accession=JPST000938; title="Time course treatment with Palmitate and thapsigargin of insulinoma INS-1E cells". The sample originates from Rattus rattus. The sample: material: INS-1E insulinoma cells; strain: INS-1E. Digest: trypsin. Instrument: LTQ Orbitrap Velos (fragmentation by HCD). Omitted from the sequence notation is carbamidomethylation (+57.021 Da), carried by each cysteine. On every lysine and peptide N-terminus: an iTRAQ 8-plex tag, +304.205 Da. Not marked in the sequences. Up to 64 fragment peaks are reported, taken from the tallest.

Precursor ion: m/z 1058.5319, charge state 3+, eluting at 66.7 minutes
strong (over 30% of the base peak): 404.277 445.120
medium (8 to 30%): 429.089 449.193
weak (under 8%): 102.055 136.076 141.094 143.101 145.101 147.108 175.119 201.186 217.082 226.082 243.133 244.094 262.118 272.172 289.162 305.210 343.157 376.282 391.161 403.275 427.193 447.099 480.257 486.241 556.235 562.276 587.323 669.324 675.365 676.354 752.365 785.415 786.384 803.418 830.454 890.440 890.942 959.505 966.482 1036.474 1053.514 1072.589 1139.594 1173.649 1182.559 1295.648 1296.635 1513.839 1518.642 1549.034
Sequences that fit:
  VPSGGQELTSEFNEVLESYQLLCNR	0.99
Mods: only the fixed ones; Calculated mass: 3172.5653 Da; Precursor mass error: +2.7 ppm; Source protein: Utrophin (Utrn, G3V7L1); Residues: 1196-1220; Observed mass: 3172.574 Da
What each peak is:
175.119  y1 +R
289.162  y2 +N
449.193  y3 +C
562.276  y4 +L
675.365  y5 +L
803.418  y6 +Q
966.482  y7 +Y
1053.514  y8 +S
1182.559  y9 +E
1295.648  y10 +L
404.277  b1 +V
830.454  b6
959.505  b7 +E
1072.589  b8 +L
1173.649  b9 +T
786.384  y6-NH3
1036.474  y8-NH3
376.282  a1
343.157  int NEV
391.161  int EFN
427.193  int PSGGQ
556.235  int PSGGQE
102.055  imm E
136.076  imm Y
305.210  tag ion
1296.635  y10 M+1